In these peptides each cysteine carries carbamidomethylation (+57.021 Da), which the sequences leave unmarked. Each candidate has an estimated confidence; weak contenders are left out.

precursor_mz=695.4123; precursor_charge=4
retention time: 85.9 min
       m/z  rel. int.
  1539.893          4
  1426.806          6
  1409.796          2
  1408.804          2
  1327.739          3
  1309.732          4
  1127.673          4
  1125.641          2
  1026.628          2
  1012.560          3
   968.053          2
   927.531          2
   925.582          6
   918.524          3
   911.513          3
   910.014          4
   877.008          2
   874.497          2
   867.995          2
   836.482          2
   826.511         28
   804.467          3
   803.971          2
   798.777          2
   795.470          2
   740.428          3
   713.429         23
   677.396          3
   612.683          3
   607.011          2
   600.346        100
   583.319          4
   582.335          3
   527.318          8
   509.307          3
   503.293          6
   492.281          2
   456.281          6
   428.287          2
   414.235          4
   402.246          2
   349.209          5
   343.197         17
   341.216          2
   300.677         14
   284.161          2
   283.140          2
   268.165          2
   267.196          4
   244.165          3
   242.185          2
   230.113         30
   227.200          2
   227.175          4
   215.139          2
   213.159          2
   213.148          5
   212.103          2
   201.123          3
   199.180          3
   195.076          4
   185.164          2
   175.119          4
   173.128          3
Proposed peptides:
* TQLLAPNAAKKVMATITTVLLPTLNR (prob. 99%)
Modifications: none
Elemental formula: C124H220N34O35S
Theoretical neutral mass: 2777.6201 Da
Precursor error: -0.0 ppm
Protein match: Uncharacterized protein (Dmel\CG4554, Q9W246)
Position in protein: 1678-1703
Observed mass: 2777.620 Da
Order not fixed by the main ion series: T1-Q2, P6-I16, L24-N25
Ions assigned:
m/z 600.346: y5
m/z 230.113: b2
m/z 826.511: y7
m/z 713.429: y6
m/z 343.197: b3
m/z 300.677: y5 2+
m/z 527.318: b5
m/z 456.281: b4
m/z 925.582: y8
m/z 503.293: y4
m/z 175.119: y1
m/z 227.175: int. LL
m/z 1127.673: y10
m/z 583.319: y5-NH3
m/z 509.307: b5-H2O
m/z 199.180: int. LL-CO
m/z 918.524: b18-H2O 2+
m/z 201.123: int. TV
m/z 582.335: y5-H2O
m/z 173.128: int. TV-CO
m/z 212.103: b2-H2O
m/z 1026.628: y9
m/z 215.139: int. TI
m/z 968.053: b19-H2O 2+
m/z 867.995: b17-H2O 2+
m/z 877.008: b17 2+
m/z 428.287: a4
m/z 283.140: int. APN
m/z 402.246: y3
m/z 213.159: int. VL
m/z 927.531: b18 2+
m/z 185.164: int. VL-CO

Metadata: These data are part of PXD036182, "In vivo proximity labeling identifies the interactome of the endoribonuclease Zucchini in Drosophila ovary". Organism of origin: Drosophila melanogaster. The sample: material: ovary; genotype: transgenic Zucchini-TurboID; treatment: bait: Zucchini-TurboID; extract: streptavidin-enriched biotinylated peptides. The protease used was trypsin. How were the spectra acquired? On Orbitrap Eclipse, using HCD.